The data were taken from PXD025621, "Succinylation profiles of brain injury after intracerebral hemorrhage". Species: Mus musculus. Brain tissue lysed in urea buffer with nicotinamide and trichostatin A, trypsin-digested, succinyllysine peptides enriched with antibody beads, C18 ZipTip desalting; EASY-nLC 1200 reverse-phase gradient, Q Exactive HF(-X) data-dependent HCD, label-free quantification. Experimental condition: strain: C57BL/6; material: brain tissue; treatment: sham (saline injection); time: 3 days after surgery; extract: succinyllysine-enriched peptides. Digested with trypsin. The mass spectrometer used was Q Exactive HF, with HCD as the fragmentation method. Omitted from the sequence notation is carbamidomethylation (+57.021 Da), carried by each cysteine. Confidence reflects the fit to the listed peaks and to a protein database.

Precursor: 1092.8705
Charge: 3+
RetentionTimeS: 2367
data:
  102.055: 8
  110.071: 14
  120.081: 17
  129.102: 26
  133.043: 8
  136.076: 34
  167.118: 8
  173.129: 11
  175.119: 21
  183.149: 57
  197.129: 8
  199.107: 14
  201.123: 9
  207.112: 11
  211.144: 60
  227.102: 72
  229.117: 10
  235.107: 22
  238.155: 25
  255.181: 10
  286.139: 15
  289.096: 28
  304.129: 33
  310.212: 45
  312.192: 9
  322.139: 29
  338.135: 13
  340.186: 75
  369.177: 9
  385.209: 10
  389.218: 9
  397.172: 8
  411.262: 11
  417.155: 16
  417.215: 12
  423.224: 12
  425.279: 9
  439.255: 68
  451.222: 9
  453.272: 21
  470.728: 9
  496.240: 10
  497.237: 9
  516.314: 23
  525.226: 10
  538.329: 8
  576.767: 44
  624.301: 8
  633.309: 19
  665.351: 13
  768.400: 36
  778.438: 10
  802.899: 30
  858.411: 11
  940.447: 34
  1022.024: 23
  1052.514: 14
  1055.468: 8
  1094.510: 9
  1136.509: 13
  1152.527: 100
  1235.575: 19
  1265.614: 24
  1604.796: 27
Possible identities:
  YASICQQNGIVPIVEPEILPDGDHDLK[+100.0160]R | fairly confident
Calculated mass: 3275.6132 Da
Precursor error: -7.2 ppm
Explained intensity: 78%
Precursor neutral mass: 3275.590 Da
Labelled peaks: 102.055 -> immonium E, 110.071 -> immonium H, 133.043 -> immonium C(cam), 136.076 -> immonium Y, 173.129 -> internal-SI-CO, 175.119 -> y1, 183.149 -> internal-PI-CO, 197.129 -> internal-VP, 199.107 -> internal-EP-CO, 201.123 -> internal-SI, 207.112 -> a2, 211.144 -> internal-PI, 227.102 -> internal-EP, 229.117 -> internal-VE, 235.107 -> b2, 289.096 -> internal-CQ, 304.129 -> b3-H2O, 310.212 -> internal-IVP, 322.139 -> b3, 340.186 -> internal-PEI, 417.155 -> internal-CQQ, 417.215 -> b4-H2O, 439.255 -> internal-PIVE, 453.272 -> internal-PEIL, 470.728 -> y7^2+, 516.314 -> y3, 576.767 -> y9^2+, 624.301 -> y10-H2O^2+, 633.309 -> y10^2+, 665.351 -> internal-PIVEPE, 768.400 -> y5, 802.899 -> y13^2+, 858.411 -> y14-H2O^2+, 940.447 -> y7, 1022.024 -> y17^2+, 1055.468 -> y8, 1152.527 -> y9, 1265.614 -> y10, 1604.796 -> y13